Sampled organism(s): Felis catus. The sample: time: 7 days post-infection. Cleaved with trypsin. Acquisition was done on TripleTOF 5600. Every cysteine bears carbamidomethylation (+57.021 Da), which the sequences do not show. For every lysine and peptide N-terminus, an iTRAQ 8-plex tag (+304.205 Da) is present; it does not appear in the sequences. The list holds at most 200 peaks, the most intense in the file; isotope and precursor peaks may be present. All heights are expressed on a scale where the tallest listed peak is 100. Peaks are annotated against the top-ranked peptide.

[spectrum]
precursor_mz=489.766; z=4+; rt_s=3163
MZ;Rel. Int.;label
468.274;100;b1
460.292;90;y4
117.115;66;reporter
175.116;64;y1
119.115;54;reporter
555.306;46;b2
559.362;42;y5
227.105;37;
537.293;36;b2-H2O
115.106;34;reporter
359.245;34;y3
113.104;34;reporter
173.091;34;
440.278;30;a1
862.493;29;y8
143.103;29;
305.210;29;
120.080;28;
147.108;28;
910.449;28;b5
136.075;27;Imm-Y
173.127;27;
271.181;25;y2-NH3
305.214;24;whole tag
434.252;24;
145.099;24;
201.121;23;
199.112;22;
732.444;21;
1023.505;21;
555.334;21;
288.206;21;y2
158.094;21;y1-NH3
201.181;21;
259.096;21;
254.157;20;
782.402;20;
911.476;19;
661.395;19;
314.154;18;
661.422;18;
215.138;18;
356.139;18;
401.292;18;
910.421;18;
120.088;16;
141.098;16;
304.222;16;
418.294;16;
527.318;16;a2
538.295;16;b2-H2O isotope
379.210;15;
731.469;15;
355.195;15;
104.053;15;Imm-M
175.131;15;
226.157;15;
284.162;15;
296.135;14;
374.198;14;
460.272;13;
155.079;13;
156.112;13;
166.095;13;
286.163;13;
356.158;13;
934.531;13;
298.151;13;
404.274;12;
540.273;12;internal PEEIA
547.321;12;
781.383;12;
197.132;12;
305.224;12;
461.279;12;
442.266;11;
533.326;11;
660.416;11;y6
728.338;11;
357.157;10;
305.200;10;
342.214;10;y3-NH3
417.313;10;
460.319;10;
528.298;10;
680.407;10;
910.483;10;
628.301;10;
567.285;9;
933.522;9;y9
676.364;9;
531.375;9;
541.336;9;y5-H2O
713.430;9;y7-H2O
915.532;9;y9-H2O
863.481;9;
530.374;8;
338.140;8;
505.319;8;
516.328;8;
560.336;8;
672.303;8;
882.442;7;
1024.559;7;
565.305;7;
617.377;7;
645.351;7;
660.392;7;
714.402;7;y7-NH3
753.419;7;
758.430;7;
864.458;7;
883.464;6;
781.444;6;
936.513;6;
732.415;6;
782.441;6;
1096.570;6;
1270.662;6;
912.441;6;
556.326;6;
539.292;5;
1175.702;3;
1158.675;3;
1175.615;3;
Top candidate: YSPEEIAMATVTALR
Confidence: 99%
Modifications: only the fixed ones
Formula: C79[13C]7H142N21[15N]O27S
Calculated mass: 1955.0341 Da
Intensity explained: 42%
Cleavages seen: 11 of 14
Order taken from the database: P3-E5, M8-A9